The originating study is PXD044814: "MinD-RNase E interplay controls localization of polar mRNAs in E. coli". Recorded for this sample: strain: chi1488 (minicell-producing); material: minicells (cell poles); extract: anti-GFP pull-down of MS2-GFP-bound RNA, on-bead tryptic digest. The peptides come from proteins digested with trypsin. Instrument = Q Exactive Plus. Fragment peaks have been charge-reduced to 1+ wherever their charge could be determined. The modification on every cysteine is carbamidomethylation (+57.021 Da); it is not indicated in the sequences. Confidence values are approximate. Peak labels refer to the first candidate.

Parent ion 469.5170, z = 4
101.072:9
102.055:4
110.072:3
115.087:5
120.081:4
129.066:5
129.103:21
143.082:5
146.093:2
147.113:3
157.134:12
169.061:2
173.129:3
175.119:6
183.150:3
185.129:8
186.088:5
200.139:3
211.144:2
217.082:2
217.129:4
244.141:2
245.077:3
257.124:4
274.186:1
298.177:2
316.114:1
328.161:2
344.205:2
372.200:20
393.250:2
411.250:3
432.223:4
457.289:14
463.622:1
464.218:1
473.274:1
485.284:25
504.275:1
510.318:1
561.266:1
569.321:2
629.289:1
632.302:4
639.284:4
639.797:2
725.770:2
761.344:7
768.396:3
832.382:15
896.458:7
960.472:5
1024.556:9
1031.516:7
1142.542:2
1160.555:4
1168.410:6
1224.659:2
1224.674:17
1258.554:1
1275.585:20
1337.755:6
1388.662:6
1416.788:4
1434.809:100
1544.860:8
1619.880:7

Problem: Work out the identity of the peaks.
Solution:
175.119 y1
274.186 y2
411.250 y3
510.318 y4
768.396 y6
896.458 y7
1024.556 y8
569.321 y9++
1224.674 y10
1337.755 y11
1434.809 y12
1619.880 y14
185.129 b2
504.275 y8-NH3++
1416.788 y12-H2O
1544.860 y13-H2O
157.134 a2
115.087 int AA-CO
129.066 int AG
143.082 int AA
183.150 int PL-CO
186.088 int GQ
211.144 int PL
257.124 int AGQ
298.177 int PLS
328.161 int AAGQ
101.072 imm(Q)
102.055 imm(E)
110.072 imm(H)

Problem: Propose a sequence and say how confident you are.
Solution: IAAGQPLSIKQEEVHVR 0.99

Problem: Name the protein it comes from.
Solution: Biotin carboxylase (accC, Q8X9B6), residues 315 to 331.

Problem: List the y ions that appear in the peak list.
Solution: y1, y2, y3, y4, y6, y7, y8, y9, y10, y11, y12 and y14.

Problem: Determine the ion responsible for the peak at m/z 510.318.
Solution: mz=510.318; ion=y4; description=the last 4 residues (VHVR), charge 1+